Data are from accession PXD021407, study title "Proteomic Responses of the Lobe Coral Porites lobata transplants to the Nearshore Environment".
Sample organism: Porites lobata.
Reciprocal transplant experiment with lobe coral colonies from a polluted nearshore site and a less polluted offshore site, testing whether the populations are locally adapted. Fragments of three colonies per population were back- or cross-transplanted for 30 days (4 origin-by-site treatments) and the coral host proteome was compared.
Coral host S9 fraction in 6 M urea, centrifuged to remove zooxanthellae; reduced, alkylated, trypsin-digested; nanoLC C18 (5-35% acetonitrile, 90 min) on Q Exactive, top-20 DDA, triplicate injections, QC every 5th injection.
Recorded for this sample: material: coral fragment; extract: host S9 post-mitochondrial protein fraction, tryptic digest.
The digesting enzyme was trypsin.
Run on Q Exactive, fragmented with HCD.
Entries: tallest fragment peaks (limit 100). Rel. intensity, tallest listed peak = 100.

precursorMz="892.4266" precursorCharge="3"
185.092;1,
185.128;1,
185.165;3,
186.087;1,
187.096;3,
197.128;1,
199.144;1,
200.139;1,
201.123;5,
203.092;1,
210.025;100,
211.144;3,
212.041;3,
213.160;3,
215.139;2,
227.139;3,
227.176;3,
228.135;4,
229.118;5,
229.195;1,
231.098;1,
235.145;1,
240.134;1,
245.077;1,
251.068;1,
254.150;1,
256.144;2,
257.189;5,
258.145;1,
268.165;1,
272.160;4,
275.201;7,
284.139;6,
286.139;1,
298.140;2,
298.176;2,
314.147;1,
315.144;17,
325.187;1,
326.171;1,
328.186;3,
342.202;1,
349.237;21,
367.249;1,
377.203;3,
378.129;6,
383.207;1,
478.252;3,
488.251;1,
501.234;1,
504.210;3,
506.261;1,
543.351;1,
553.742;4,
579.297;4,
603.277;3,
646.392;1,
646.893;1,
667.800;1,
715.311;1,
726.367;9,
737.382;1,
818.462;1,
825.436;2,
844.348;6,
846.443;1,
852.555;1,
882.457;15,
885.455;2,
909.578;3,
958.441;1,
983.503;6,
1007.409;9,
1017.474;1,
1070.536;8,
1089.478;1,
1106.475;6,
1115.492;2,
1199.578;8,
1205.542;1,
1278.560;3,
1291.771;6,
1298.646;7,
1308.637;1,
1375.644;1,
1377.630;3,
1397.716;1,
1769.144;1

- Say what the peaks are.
  377.203 = y3 +TEK | 478.252 = y4 +T | 579.297 = y5 +T | 726.367 = y6 +F | 825.436 = y7 +V | 882.457 = y8 +G | 983.503 = y9 +T | 1070.536 = y10 +S | 1199.578 = y11 +E | 1298.646 = y12 +V | 1397.716 = y13 +V | 1017.474 = y19^2 | 272.160 = b3 +SAI | 1115.492 = b11 | 1278.560 = b12 +Y | 1377.630 = b13 +V | 258.145 = y2-H2O | 254.150 = b3-H2O | 328.186 = internal-VVE

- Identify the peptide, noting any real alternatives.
  SAIPWSESGAEYVVESTGVFTTTEK
Probability correct: 98%
Close rivals: none

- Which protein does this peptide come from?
  Glyceraldehyde-3-phosphate dehydrogenase (PLOB_00039799, A0ABN8N263), residues 132 to 156.

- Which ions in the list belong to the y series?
  y3, y4, y5, y6, y7, y8, y9, y10, y11, y12, y13 and y19.

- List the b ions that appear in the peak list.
  b3, b11, b12 and b13.